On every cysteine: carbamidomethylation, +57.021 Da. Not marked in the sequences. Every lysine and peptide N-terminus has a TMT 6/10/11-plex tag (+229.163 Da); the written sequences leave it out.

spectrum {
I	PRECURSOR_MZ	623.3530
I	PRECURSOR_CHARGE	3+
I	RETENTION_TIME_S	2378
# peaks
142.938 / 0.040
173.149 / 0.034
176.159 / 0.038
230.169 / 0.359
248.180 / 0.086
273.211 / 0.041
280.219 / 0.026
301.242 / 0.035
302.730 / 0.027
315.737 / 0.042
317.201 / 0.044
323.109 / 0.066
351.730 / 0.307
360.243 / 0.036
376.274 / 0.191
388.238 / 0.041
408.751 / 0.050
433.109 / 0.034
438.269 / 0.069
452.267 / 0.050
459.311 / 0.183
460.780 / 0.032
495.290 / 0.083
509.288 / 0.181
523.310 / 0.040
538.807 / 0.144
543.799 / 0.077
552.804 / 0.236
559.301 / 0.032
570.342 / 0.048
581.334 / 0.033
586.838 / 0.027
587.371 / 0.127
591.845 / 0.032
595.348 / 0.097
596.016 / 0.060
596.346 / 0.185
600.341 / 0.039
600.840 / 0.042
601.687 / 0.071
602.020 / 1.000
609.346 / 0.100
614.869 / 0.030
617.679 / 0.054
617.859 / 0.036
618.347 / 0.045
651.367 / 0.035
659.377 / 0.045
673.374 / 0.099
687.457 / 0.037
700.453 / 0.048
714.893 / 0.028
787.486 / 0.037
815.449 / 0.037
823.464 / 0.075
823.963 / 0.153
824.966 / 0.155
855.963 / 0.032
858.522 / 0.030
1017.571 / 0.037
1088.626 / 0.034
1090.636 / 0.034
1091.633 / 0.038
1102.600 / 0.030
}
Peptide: KDNSNSLQM[Oxidation]K, 99%
Modifications: oxidation on M9
Mass error: -3.7 ppm
Bond coverage: 8 of 9
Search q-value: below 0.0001
Protein: RAS guanyl-releasing protein 2 (Rasgrp2, Q9QUG9)
Protein's organism: Mus musculus
Precursor neutral mass: 1867.037 Da
Order not fixed by the main ion series: K1-D2
Fragment matches:
602.020	precursor-CH4SO 3+
230.169	tag ion
351.730	b2 2+
552.804	b6 2+
376.274	y1
459.311	y2-CH4SO
509.288	b5 2+
587.371	y3-CH4SO
609.346	b7 2+
673.374	b8 2+
543.799	b6-H2O 2+
617.679	precursor-NH3 3+
452.267	b4 2+
408.751	b3 2+
700.453	y4-CH4SO
600.840	b7-H2O 2+ isotope
523.310	y2
600.341	b7-H2O 2+
787.486	y5-CH4SO
1017.571	b5
651.367	y3
1102.600	y8-CH4SO

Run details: Organism of origin: Mus musculus. Sample details: material: CD4+ T cell blasts; extract: streptavidin affinity purification; mixed: p110δ-AviTag vs control pull-down, unstimulated vs TCR-stimulated. Digested with trypsin. The instrument was Q Exactive Plus, and the fragmentation method was HCD.